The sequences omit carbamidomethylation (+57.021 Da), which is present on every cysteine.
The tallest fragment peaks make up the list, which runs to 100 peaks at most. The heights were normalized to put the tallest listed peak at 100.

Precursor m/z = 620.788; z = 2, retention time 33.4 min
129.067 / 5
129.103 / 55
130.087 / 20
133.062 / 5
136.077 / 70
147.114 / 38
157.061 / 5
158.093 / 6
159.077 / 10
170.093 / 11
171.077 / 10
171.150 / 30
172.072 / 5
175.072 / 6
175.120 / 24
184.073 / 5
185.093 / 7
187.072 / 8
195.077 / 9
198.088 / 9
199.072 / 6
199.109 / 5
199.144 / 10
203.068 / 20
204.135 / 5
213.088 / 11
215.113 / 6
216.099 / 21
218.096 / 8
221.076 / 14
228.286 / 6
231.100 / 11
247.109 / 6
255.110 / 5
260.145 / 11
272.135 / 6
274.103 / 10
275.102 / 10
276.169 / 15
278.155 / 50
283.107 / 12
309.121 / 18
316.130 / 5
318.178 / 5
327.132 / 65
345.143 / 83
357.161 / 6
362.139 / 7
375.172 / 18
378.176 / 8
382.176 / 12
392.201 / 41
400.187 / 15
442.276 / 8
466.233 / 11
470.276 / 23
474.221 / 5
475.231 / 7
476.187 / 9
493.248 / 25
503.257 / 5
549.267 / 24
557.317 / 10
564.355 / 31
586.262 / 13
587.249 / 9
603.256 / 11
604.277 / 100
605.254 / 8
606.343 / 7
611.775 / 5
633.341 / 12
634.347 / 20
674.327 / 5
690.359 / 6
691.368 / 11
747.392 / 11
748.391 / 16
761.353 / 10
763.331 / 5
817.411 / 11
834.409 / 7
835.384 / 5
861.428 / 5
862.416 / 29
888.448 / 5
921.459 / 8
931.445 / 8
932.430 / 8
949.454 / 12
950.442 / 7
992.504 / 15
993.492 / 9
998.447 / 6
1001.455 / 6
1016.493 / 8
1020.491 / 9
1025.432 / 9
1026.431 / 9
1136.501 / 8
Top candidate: QSYTSGNGQNGK
Estimated confidence: 0.95
Molecular formula: C49H77N17O21 | Theoretical neutral mass: 1239.5480 Da | Matched intensity: 20% | Bond coverage: 8 of 11 | Measured neutral mass: 1239.561 Da | Order not fixed by the main ion series: Q1-S2, G6-N7, G8-Q9
Peak assignments:
| m/z | ion |
|---|---|
| 147.114 | y1 |
| 204.135 | y2 |
| 318.178 | y3 |
| 503.257 | y5 |
| 674.327 | y7 |
| 761.353 | y8 |
| 862.416 | y9 |
| 216.099 | b2 |
| 129.103 | y1-H2O |
| 130.087 | y1-NH3 |
| 198.088 | b2-H2O |
| 199.072 | b2-NH3 |
| 362.139 | b3-NH3 |
| 611.775 | parent-H2O²⁺ |
| 136.077 | immonium Y |

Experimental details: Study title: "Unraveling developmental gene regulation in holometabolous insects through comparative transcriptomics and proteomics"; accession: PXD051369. The sample derives from Bombyx mori. The digest was prepared with trypsin. Acquired on Orbitrap Exploris 480 with HCD.